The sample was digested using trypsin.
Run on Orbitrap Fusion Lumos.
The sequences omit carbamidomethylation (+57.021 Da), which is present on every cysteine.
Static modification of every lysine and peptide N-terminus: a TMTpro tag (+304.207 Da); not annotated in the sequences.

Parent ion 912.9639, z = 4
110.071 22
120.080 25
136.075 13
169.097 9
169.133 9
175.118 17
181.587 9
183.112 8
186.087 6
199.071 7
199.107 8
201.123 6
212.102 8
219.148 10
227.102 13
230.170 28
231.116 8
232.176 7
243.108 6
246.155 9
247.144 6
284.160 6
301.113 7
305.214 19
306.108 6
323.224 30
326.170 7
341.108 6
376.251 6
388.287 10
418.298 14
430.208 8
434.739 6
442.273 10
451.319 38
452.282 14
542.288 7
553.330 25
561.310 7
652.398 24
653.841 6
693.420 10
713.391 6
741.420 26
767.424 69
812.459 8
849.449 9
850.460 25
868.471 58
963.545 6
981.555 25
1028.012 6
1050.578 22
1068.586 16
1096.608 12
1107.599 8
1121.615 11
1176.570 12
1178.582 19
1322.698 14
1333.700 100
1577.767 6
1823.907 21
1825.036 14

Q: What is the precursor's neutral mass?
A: 3647.826 Da, the result of (m/z minus 1.00728) times 4.

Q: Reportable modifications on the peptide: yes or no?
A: None to report.

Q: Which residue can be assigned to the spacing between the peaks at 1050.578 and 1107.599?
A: Measured gap 57.021 versus residue mass 57.021: a match to glycine (G).

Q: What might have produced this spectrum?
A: FTVDTISAGQGDVMVFVEDPEGNKEEAR - confident, 99%

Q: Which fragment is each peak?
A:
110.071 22 none
120.080 25 imm. F
136.075 13 none
169.097 9 none
169.133 9 none
175.118 17 y1
181.587 9 none
183.112 8 internal-TV-18
186.087 6 internal-GQ
199.071 7 none
199.107 8 internal-PE-28
201.123 6 internal-TV
212.102 8 none
219.148 10 internal-VF-28
227.102 13 internal-PE
230.170 28 none
231.116 8 internal-VM
232.176 7 none
243.108 6 internal-GQG
246.155 9 y2
247.144 6 internal-VF
284.160 6 none
301.113 7 internal-QGD
305.214 19 whole tag
306.108 6 none
323.224 30 none
326.170 7 none
341.108 6 none
376.251 6 none
388.287 10 none
418.298 14 none
430.208 8 none
434.739 6 none
442.273 10 none
451.319 38 none
452.282 14 b1
542.288 7 none
553.330 25 b2
561.310 7 none
652.398 24 b3
653.841 6 none
693.420 10 none
713.391 6 none
741.420 26 none
767.424 69 b4
812.459 8 none
849.449 9 none
850.460 25 b5-18
868.471 58 b5
963.545 6 b6-18
981.555 25 b6
1028.012 6 none
1050.578 22 y6
1068.586 16 b7
1096.608 12 none
1107.599 8 y7
1121.615 11 b8-18
1176.570 12 none
1178.582 19 none
1322.698 14 none
1333.700 100 y9
1577.767 6 y11
1823.907 21 y13
1825.036 14 none

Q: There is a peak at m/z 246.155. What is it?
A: m/z 246.155 corresponds to y2, i.e. the last 2 residues (AR), charge 1+.